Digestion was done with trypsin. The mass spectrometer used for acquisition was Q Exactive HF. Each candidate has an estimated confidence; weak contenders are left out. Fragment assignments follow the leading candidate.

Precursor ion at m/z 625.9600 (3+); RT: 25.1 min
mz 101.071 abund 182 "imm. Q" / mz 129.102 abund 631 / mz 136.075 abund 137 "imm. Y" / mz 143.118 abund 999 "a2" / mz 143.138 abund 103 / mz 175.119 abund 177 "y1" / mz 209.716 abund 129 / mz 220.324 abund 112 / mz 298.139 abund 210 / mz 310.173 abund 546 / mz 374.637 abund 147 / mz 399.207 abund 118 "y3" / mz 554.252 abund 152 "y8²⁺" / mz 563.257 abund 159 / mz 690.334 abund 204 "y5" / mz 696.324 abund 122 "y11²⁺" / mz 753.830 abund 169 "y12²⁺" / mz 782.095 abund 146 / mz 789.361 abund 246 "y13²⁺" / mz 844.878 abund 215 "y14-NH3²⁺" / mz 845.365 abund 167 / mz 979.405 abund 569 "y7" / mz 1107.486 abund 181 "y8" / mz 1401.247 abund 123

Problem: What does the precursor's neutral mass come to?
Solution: The neutral mass is 1874.858 Da, from (m/z − 1.00728) × 3.

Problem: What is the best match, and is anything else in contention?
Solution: AVQADGQVKEC[Carbamidomethyl]YQSHR (prob. 0.90)